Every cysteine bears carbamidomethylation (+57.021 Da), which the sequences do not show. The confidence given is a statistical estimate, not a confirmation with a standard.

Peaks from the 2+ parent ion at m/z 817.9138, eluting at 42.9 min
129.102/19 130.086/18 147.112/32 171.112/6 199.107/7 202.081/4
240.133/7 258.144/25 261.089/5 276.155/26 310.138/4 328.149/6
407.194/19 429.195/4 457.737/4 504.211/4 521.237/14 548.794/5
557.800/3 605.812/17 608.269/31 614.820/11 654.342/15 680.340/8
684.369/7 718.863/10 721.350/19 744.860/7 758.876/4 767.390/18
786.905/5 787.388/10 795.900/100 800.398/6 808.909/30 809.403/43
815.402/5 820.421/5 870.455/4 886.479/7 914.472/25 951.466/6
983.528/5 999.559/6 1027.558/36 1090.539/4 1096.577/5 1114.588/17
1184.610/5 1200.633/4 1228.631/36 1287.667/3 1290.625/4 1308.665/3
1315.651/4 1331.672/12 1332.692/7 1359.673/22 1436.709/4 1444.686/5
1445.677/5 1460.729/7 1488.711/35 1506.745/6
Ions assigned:
129.102: y1-H2O
130.086: y1-NH3
147.112: y1
171.112: a2
199.107: b2
202.081: internal-SN
258.144: y2-H2O
261.089: internal-ME
276.155: y2
310.138: b3-H2O
328.149: b3
407.194: y3
429.195: b4
457.737: b8^2+
504.211: y4-NH3
521.237: y4
548.794: b10-H2O^2+
557.800: b10^2+
605.812: b11-H2O^2+
608.269: y5
614.820: b11^2+
654.342: y11^2+
680.340: b12^2+
684.369: b6
718.863: y12^2+
721.350: y6
744.860: b13^2+
758.876: y13-NH3^2+
767.390: y13^2+
808.909: p-H2O^2+
809.403: p-NH3^2+
815.402: b7
820.421: y7
886.479: a8
914.472: b8
951.466: y8
999.559: a9
1027.558: b9
1090.539: y9-NH3
1096.577: b10-H2O
1114.588: b10
1200.633: a11
1228.631: b11
1331.672: a12
1359.673: b12
1436.709: y12
1488.711: b13
Putative IDs: {"TPETVRMVLSNMEK": 0.99}
Chemical formula: C68H119N19O23S2 | Source protein: Inositol monophosphatase 1 (IMPA1, P29218) | Location: 168-181 | Taxon: Homo sapiens | Observed mass: 1633.813 Da

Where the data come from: Taxonomy: Homo sapiens. The digest was prepared with trypsin. Fragment ions were generated by HCD.